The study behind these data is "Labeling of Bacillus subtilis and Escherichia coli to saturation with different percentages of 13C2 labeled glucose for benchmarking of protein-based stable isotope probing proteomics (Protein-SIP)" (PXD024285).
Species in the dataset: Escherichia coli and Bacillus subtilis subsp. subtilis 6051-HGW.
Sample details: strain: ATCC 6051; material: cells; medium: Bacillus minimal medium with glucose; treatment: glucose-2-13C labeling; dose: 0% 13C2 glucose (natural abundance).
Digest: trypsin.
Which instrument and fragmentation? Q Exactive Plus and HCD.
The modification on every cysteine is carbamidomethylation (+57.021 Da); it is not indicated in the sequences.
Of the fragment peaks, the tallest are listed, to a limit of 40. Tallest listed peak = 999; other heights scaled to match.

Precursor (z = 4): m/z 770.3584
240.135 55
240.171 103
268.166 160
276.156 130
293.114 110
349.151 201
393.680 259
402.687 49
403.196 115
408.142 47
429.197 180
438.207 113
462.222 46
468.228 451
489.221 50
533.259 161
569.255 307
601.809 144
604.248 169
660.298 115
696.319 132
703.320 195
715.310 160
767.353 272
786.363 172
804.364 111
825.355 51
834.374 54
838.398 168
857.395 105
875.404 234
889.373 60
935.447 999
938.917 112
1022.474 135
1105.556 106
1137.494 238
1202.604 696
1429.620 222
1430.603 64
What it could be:
1. HHDVDVTAFDYEYGQVPGLPAAYAADEK 99%
PTMs: none; Calculated mass: 3077.4043 Da; Error: +0.1 ppm; Cleavages seen: 19 of 27; Taxon: Bacillus subtilis; Precursor neutral mass: 3077.404 Da
Matched peaks: 276.16 (y2 +EK); 462.22 (y4 +AD); 533.26 (y5 +A); 696.32 (y6 +Y); 767.35 (y7 +A); 838.40 (y8 +A); 935.45 (y9 +P); 468.23 (y9++); 1105.56 (y11 +GL); 1202.60 (y12 +P); 601.81 (y12++); 489.22 (b4); 604.25 (b5 +D); 703.32 (b6 +V); 804.36 (b7 +T); 402.69 (b7++); 875.40 (b8 +A); 438.21 (b8++); 1022.47 (b9 +F); 1137.49 (b10 +D); 569.26 (b10++); 1429.62 (b12 +YE); 715.31 (b12++); 825.36 (b14++ +YG); 889.37 (b15++ +Q); 938.92 (b16++ +V); 786.36 (b7-H2O); 393.68 (b7-H2O++); 857.40 (b8-H2O); 429.20 (b8-H2O++); 240.14 (internal PAA); 268.17 (internal PGL); 293.11 (internal YE); 349.15 (internal YGQ); 403.20 (internal PAAY); 408.14 (internal DYE)